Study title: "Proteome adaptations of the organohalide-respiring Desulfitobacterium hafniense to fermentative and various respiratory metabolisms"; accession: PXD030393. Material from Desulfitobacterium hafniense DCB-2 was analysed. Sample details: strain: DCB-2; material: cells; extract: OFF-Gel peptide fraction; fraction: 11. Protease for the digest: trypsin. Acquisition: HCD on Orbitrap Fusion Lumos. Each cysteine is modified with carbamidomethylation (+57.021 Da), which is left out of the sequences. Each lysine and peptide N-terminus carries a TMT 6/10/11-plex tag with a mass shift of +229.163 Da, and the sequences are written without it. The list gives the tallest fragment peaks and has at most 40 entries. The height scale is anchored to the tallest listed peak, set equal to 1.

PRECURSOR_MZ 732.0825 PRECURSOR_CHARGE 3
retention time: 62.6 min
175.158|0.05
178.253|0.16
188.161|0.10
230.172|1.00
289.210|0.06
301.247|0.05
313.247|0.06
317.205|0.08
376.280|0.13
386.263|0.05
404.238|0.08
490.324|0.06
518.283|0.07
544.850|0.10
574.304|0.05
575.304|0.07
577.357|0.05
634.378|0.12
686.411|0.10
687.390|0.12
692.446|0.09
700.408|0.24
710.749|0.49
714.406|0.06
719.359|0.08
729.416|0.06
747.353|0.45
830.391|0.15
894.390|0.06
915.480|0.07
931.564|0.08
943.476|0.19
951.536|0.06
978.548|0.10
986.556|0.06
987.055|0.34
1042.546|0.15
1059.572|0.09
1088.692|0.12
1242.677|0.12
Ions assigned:
376.280	y_1
490.324	y_2
577.357	y_3
634.378	y_4
1088.692	y_6
544.850	y_6^2
317.205	b_1
404.238	b_2
518.283	b_3
575.304	b_4
747.353	b_6
894.390	b_7
714.406	y_5-NH3
830.391	b_7-CH4SO
943.476	b_8-CH4SO
1042.546	b_9-CH4SO
289.210	a_1
719.359	a_6
710.749	precursor-CH4SO^3
230.172	tag ion
Assignment: SSNGGDM[+15.9949]LVKPGSNK, probability 0.99
Mods: oxidation on M7
Molecular formula: C84[13C]12H163N22[15N]3O30S
Precursor error: +10.2 ppm
Matched intensity: 63%
Cleavages seen: 11 of 14
From protein: Molybdopterin oxidoreductase (Dhaf_1950, B8FR75)
Position in protein: 416-430
Organism: Desulfitobacterium hafniense
Measured neutral mass: 2193.226 Da